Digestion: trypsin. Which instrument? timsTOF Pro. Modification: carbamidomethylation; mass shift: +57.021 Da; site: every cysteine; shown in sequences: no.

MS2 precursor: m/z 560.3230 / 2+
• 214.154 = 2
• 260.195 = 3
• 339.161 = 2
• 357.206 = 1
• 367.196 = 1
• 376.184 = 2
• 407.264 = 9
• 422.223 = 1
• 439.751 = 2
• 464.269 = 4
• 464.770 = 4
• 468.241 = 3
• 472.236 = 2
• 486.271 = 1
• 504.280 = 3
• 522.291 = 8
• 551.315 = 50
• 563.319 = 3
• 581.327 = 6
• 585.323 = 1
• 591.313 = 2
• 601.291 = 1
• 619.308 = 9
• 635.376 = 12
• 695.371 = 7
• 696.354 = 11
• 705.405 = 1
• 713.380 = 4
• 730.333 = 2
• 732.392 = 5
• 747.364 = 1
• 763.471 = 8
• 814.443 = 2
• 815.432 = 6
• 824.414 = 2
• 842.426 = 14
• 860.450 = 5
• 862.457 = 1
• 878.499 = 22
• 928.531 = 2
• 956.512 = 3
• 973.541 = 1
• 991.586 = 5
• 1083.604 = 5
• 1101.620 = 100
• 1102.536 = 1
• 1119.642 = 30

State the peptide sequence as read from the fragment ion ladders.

From precursor m/z 560.3230 and charge 2+, the neutral mass comes to 1118.631 Da.

Here is the y series, read from the C-terminus and starting from water plus a proton (19.018):
y2 260.195: +241.177 = a gap that may be K + L/I (this step gives no order)
y3 407.264: +147.069 = F
y4 522.291: +115.027 = D
y5 635.376: +113.085 = L/I
y6 763.471: +128.095 = K
y7 878.499: +115.028 = D
y8 991.586: +113.087 = L/I
Delta (MH+ - last y): 128.05 = Q

Beginning at a proton (1.007), read the b ions from the N-terminus:
b 713.380: +712.373 = a stretch that the mass alone does not identify
b 860.450: +147.070 = F
b 973.541: +113.091 = L/I
Between the last b ion and the whole peptide (MH+ - H2O): 128.09 = K

Assigned peptide QIDKLDFIK, theoretical mass 1118.634 Da. The masses do not tell L from I, so that choice is not read from the ladders.

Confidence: high, 99%
Interpreted peaks: 214.15 = a2 | 260.20 = y2 | 339.16 = b3-H2O | 376.18 = int(LDF) | 407.26 = y3 | 422.22 = b7-NH3^2 | 439.75 = y7^2 | 468.24 = b4-NH3 | 472.24 = int(DKLD) | 504.28 = y4-H2O | 522.29 = y4 | 551.32 = p-H2O^2 | 581.33 = b5-NH3 | 635.38 = y5 | 695.37 = b6-H2O | 696.35 = b6-NH3 | 713.38 = b6 | 763.47 = y6 | 842.43 = b7-H2O | 860.45 = b7 | 878.50 = y7 | 956.51 = b8-NH3 | 973.54 = b8 | 991.59 = y8 | 1119.64 = p